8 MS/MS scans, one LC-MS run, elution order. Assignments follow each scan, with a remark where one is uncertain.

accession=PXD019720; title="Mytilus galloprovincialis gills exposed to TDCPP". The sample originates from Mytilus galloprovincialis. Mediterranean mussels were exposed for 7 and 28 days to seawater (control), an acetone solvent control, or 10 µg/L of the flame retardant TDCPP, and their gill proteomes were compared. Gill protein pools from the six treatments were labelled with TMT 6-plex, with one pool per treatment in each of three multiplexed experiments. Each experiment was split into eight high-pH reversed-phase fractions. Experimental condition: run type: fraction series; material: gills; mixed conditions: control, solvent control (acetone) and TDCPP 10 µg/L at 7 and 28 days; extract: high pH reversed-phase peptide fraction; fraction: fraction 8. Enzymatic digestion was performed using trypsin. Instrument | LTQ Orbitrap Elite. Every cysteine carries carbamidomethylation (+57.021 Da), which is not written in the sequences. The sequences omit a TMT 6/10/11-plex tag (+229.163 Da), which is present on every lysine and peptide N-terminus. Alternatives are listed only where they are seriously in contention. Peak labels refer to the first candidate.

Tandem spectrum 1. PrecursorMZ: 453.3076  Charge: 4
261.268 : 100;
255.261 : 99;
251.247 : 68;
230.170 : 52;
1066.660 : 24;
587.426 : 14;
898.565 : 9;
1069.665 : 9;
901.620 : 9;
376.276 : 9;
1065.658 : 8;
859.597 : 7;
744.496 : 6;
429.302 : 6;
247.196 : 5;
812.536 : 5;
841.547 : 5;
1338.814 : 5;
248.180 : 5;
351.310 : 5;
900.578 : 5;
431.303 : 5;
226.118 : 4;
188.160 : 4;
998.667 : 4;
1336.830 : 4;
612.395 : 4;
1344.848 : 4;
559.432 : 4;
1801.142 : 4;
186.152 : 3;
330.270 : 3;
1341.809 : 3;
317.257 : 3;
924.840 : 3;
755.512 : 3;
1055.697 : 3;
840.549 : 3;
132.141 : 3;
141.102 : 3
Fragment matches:
- y1 +K, 376.276
- y4 +PAK, 901.620
- y5 +P, 998.667
- y6 +G, 1055.697
- y8^2 +PA, 612.395
- b1 +K, 587.426
- b3 +PA, 755.512
- b4 +G, 812.536
- a1, 559.432
- cleaved tag, 230.170
What it could be:
1. KPAGPPAKK | 90%
Formula: C73[13C]16H152N16[15N]4O18; Share of listed intensity explained: 21%; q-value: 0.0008

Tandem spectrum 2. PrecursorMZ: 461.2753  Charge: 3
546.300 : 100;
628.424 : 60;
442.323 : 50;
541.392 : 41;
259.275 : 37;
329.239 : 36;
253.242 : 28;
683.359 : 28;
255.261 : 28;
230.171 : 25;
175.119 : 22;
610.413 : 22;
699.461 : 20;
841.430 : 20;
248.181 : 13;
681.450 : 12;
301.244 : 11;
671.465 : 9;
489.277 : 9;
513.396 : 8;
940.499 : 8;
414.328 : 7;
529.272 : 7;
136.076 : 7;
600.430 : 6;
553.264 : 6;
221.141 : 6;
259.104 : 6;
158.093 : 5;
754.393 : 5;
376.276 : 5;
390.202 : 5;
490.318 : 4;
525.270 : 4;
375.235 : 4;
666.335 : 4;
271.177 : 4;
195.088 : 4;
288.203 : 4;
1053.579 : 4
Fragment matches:
- y1 +R, 175.119
- y2 +L, 288.203
- y3 +S, 375.235
- y4 +N, 489.277
- y5 +G, 546.300
- y6 +H, 683.359
- y7 +A, 754.393
- y8 +S, 841.430
- y9 +V, 940.499
- y10 +I, 1053.579
- b1 +V, 329.239
- b2 +I, 442.323
- b3 +V, 541.392
- b4 +S, 628.424
- b5 +A, 699.461
- y1-NH3, 158.093
- y2-NH3, 271.177
- y5-NH3, 529.272
- y6-NH3, 666.335
- b4-H2O, 610.413
- b5-H2O, 681.450
- a1, 301.244
- a2, 414.328
- a3, 513.396
- a4, 600.430
- a5, 671.465
- internal HG, 195.088
- internal GNS, 259.104
- cleaved tag, 230.171
What it could be:
1. VIVSAHGNSLR | 99%
Formula: C57[13C]4H105N18[15N]O17; Share of listed intensity explained: 79%; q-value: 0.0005

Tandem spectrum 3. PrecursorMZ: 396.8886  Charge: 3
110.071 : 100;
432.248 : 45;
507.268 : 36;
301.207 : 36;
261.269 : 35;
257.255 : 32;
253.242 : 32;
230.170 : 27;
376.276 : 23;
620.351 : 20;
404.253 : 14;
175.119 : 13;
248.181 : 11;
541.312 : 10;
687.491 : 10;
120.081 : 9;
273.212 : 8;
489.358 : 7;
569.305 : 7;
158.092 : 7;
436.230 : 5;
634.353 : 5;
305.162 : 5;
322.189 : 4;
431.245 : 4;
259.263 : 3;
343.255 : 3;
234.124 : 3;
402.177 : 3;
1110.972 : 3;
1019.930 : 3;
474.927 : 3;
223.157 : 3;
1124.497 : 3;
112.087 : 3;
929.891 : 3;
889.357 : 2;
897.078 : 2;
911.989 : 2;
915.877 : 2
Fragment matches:
- y1 +R, 175.119
- y2 +F, 322.189
- y3 +N, 436.230
- y4 +A, 507.268
- y5 +L, 620.351
- b1 +A, 301.207
- b2 +M, 432.248
- b3 +H, 569.305
- y1-NH3, 158.092
- y2-NH3, 305.162
- a1, 273.212
- a2, 404.253
- a3, 541.312
- immonium H, 110.071
- immonium R-NH3, 112.087
- immonium F, 120.081
- cleaved tag, 230.170
What it could be:
1. AMHLANFR | 99%
Formula: C50[13C]4H86N15[15N]O12S; Share of listed intensity explained: 64%; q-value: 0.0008

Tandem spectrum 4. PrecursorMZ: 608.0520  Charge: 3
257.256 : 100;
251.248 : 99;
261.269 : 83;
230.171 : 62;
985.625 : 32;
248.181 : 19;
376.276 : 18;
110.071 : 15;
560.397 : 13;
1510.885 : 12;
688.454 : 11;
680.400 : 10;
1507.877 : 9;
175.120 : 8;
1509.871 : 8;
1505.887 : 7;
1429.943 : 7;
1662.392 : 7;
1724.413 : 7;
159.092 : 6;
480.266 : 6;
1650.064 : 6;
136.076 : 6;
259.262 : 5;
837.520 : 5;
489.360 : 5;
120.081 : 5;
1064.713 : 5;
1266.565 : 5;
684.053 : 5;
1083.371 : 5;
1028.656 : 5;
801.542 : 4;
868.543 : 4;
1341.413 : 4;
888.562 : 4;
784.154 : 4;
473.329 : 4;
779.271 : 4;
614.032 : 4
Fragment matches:
- y1 +K, 376.276
- y2 +I, 489.360
- y3 +A, 560.397
- y4 +Q, 688.454
- y5 +I, 801.542
- y7 +PS, 985.625
- b2 +SY, 480.266
- b3 +K, 837.520
- immonium Y, 136.076
- cleaved tag, 230.171
What it could be:
1. SYKPSIQAIK | 99%
Formula: C76[13C]12H147N16[15N]3O21; Share of listed intensity explained: 26%; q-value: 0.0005

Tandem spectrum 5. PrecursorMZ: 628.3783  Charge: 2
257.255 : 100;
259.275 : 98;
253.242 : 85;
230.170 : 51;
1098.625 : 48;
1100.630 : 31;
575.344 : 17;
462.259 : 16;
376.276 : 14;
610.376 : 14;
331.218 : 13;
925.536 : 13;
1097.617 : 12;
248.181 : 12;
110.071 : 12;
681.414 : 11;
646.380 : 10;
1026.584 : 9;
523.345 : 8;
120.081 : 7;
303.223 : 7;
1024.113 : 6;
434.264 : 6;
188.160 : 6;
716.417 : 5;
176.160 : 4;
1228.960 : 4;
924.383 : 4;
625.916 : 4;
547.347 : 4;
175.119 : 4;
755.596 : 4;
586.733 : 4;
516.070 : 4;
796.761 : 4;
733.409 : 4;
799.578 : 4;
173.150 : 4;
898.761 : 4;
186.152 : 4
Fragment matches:
- y1 +K, 376.276
- y2 +F, 523.345
- y3 +S, 610.376
- y4 +A, 681.414
- b2 +MT, 462.259
- b3 +L, 575.344
- b4 +A, 646.380
- b5 +S, 733.409
- a2, 434.264
- a3, 547.347
- immonium F, 120.081
- cleaved tag, 230.170
What it could be:
1. MTLASFK | 55%
2. TMLASFK | 40%
Two adjacent residues could be the other way round.

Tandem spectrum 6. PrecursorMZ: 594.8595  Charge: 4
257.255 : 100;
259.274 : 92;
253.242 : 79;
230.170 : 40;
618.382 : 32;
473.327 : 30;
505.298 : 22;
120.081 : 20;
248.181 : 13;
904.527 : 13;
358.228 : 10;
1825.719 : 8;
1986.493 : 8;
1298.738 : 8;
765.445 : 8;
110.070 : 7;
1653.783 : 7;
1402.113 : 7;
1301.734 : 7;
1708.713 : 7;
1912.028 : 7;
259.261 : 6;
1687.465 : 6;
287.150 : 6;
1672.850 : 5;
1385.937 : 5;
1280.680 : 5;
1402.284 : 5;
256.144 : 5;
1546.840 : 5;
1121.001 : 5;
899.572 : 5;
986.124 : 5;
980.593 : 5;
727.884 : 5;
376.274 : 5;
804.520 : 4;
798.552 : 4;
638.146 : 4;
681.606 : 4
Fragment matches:
- y1 +K, 376.274
- y2 +P, 473.327
- b1 +Q, 358.228
- b2 +F, 505.298
- b3 +L, 618.382
- b4 +F, 765.445
- b10, 1546.840
- b5-NH3, 904.527
- immonium F, 120.081
- cleaved tag, 230.170
What it could be:
1. QFLFRPWDVQKPK | 99%
Formula: C106[13C]12H181N24[15N]3O24; Share of listed intensity explained: 30%; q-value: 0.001

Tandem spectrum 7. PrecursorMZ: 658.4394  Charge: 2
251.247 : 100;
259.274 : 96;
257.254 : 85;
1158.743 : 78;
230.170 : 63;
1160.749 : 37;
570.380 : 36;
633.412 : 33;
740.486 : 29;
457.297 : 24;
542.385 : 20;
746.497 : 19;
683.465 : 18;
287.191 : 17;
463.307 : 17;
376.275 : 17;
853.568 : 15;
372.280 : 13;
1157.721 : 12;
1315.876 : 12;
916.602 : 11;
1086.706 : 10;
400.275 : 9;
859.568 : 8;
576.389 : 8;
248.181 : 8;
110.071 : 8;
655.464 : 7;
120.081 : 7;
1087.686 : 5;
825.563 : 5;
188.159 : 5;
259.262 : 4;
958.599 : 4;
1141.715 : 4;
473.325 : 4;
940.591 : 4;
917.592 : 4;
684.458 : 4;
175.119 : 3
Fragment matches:
- y1 +K, 376.275
- y2 +S, 463.307
- y3 +L, 576.389
- y4 +G, 633.412
- y5 +L, 746.497
- y7 +GL, 916.602
- b1 +G, 287.191
- b2 +L, 400.275
- b3 +G, 457.297
- b4 +L, 570.380
- b5 +L, 683.465
- b6 +G, 740.486
- b7 +L, 853.568
- a2, 372.280
- a4, 542.385
- a5, 655.464
- precursor, 1315.876
- cleaved tag, 230.170
What it could be:
1. GLGLLGLSK | 99%
Formula: C55[13C]8H112N12[15N]2O15; Share of listed intensity explained: 43%; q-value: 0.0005

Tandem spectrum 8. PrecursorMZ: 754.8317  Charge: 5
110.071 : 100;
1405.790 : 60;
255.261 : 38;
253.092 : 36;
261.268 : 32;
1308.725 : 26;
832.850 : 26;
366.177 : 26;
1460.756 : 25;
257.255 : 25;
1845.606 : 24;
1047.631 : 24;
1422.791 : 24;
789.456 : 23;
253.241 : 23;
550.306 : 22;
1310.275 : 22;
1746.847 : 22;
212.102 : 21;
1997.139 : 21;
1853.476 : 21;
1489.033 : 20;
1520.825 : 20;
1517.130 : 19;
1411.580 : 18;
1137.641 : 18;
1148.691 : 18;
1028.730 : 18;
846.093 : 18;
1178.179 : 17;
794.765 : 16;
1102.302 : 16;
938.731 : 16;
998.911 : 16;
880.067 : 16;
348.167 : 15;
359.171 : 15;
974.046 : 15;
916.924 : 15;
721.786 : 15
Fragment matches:
- y7, 1047.631
- y9 +NF, 1308.725
- y10 +P, 1405.790
- b5, 1148.691
- internal PNF, 359.171
- internal LHD, 366.177
- immonium H, 110.071
What it could be:
1. KFDWITLVDVLHDLPNPNFSISDIKR | 60%